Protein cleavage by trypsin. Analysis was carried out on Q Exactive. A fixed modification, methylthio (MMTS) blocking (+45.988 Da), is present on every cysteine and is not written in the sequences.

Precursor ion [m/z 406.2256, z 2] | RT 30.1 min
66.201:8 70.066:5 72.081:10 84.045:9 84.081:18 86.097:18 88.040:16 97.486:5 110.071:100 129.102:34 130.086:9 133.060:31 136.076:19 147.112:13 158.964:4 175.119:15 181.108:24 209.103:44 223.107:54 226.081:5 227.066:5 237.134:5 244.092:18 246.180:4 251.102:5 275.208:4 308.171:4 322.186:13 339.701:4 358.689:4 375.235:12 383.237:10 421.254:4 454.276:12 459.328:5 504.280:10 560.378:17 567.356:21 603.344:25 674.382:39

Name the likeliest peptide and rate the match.
HAVESLR
P(correct): 0.99
Alternatives: none in contention

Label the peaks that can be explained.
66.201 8 unassigned
70.066 5 unassigned
72.081 10 imm V
84.045 9 imm E-H2O
84.081 18 unassigned
86.097 18 imm L/I
88.040 16 unassigned
97.486 5 unassigned
110.071 100 imm H
129.102 34 unassigned
130.086 9 unassigned
133.060 31 unassigned
136.076 19 unassigned
147.112 13 unassigned
158.964 4 unassigned
175.119 15 y1
181.108 24 a2
209.103 44 b2
223.107 54 unassigned
226.081 5 unassigned
227.066 5 unassigned
237.134 5 unassigned
244.092 18 unassigned
246.180 4 unassigned
251.102 5 unassigned
275.208 4 unassigned
308.171 4 b3
322.186 13 unassigned
339.701 4 unassigned
358.689 4 unassigned
375.235 12 y3
383.237 10 unassigned
421.254 4 unassigned
454.276 12 unassigned
459.328 5 unassigned
504.280 10 y4
560.378 17 unassigned
567.356 21 unassigned
603.344 25 y5
674.382 39 y6

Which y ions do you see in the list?
y1, y3, y4, y5 and y6.

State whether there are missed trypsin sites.
Missed cleavages: none.

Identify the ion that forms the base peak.
m/z 110.071, ion imm H, the immonium ion of histidine.